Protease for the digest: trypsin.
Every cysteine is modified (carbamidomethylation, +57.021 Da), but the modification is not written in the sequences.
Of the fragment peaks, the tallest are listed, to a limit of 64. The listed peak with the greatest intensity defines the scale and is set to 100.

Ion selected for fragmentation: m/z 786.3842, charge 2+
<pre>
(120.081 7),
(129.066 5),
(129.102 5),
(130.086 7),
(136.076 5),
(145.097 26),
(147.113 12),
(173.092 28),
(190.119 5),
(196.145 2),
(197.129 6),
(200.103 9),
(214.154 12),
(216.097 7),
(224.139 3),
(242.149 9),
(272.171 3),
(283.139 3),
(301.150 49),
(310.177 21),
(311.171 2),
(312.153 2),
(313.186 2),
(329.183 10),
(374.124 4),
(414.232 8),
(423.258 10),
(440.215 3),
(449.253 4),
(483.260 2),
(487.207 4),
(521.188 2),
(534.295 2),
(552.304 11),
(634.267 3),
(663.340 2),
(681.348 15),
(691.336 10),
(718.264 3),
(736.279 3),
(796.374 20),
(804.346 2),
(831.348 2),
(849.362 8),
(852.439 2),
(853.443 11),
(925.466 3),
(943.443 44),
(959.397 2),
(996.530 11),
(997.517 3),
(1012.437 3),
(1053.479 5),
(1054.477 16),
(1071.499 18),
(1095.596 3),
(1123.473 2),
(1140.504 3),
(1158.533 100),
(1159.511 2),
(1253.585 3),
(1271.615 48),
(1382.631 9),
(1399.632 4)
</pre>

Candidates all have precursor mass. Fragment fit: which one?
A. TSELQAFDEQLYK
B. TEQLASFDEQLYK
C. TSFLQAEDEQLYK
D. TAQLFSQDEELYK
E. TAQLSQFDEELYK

Candidate E.

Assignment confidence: confident
Ions assigned:
- 120.081: immonium F
- 129.102: y1-18
- 130.086: y1-17
- 136.076: immonium Y
- 145.097: a2
- 147.113: y1
- 173.092: b2
- 200.103: int. AQ
- 214.154: int. QL-28
- 216.097: int. SQ
- 242.149: int. QL
- 283.139: b3-18
- 301.150: b3
- 310.177: y2
- 311.171: int. QLS-18
- 313.186: int. AQL
- 329.183: int. QLS
- 414.232: b4
- 423.258: y3
- 483.260: b5-18
- 487.207: int. DEEL
- 521.188: int. FDEE
- 534.295: y4-18
- 552.304: y4
- 663.340: y5-18
- 681.348: y5
- 691.336: y11-18(2+)
- 796.374: y6
- 943.443: y7
- 1053.479: y8-18
- 1054.477: y8-17
- 1071.499: y8
- 1158.533: y9
- 1271.615: y10
- 1382.631: y11-17